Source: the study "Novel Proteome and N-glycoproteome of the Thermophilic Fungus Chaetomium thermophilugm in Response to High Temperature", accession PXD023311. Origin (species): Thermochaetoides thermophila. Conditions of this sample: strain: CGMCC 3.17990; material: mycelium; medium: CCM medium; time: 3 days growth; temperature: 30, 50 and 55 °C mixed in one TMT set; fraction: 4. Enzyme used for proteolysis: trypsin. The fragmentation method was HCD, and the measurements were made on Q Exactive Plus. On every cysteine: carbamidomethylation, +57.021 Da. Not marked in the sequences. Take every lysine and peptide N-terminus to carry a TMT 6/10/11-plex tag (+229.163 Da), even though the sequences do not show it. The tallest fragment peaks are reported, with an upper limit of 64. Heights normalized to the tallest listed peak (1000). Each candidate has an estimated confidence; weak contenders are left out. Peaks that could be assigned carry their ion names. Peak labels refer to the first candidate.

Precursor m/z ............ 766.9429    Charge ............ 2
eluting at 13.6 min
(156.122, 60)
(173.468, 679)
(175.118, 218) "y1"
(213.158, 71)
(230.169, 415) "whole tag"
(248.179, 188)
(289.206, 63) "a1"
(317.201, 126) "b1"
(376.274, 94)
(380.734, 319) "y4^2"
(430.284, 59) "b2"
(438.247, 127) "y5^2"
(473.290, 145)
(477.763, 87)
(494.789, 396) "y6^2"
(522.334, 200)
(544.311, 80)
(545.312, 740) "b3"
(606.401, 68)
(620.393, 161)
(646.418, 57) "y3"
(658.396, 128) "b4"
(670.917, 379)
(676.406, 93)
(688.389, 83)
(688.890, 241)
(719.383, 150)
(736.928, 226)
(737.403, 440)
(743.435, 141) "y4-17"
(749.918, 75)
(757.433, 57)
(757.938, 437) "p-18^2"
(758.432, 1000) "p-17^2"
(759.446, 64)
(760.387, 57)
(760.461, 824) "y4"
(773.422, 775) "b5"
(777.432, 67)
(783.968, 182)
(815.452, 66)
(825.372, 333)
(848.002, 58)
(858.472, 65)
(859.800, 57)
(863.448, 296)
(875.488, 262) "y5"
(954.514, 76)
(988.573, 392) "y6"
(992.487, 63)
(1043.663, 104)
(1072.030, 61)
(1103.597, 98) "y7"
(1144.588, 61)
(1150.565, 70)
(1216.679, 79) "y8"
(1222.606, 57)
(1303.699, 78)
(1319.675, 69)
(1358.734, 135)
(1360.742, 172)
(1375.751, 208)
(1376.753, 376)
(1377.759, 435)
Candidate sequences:
- SLDIN[Deamidated]NNKR (prob. 0.99)
Modified residues: deamidation on N5
Elemental formula: C59[13C]8H115N17[15N]2O21
Share of listed intensity explained: 50%
Bonds covered: 7 of 8
From protein: Putative cell wall protein (CTHT_0063570, G0SEF6)
Location: 155-163
Residues whose order the peaks leave open: N7-K8